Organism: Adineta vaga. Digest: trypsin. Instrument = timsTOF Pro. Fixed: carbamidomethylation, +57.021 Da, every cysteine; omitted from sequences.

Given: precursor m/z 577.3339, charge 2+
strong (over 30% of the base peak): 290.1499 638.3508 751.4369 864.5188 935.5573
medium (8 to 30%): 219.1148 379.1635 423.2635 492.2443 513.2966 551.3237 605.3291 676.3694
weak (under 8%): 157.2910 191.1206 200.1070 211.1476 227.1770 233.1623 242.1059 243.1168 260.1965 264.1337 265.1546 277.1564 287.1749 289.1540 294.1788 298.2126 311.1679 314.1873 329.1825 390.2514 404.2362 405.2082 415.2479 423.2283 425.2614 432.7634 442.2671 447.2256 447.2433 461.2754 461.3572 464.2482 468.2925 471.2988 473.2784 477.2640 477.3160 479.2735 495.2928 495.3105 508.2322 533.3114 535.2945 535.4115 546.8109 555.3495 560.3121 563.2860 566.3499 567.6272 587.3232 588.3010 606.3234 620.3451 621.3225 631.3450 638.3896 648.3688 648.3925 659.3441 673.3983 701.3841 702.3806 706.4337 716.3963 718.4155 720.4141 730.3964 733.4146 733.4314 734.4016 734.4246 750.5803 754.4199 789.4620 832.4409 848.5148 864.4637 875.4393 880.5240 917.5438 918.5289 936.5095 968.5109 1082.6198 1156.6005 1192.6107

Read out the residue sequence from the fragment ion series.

The neutral mass calculated from the precursor m/z 577.3339 and charge 2+ is 1152.653 Da.

Start at 19.018 (water plus a proton) and follow the y series from the C-terminus:
y2 260.1965: +241.1787 = possibly K + L/I (order not shown)
y3 423.2635: +163.0670 = Y
y4 551.3237: +128.0602 = Q
y5 638.3508: +87.0271 = S
y6 751.4369: +113.0861 = L/I
y7 864.5188: +113.0819 = L/I
y8 935.5573: +71.0385 = A
y9 1082.6198: +147.0625 = F
From: last y ion; to: whole peptide (MH+); difference: 71.04 = A

b-ion ladder, read starting at the N-terminus, from a single proton (1.007):
b2 219.1148: +218.1075 = possibly A + F (order not shown)
b3 290.1499: +71.0351 = A

These singly charged ions give only part of the sequence: AFALLSQY[gap 241.1787]. L stands for leucine or isoleucine, which have the same mass.

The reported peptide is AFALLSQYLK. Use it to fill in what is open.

241.1787 Da is LK, whose residues add up to 241.179.
Peptide mass: 1152.654 Da (calculated).

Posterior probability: 99%
Annotated peaks: y6 = 751.4369 | y5 = 638.3508 | y8 = 935.5573 | y7 = 864.5188 | b3 = 290.1499 | y3 = 423.2635 | b2 = 219.1148 | internal SQY = 379.1635 | internal LSQY = 492.2443 | y4 = 551.3237 | y2 = 260.1965 | internal LSQ = 329.1825 | y4-H2O = 533.3114 | internal ALL = 298.2126 | y7++ = 432.7634 | y5-H2O = 620.3451 | y6-H2O = 733.4314 | y8-NH3 = 918.5289 | a2 = 191.1206 | y5-NH3 = 621.3225 | internal LLSQ = 442.2671 | internal YL = 277.1564 | y8-H2O = 917.5438 | y6-NH3 = 734.4016 | y9 = 1082.6198 | internal LL = 227.1770 | y5-NH3++ = 311.1679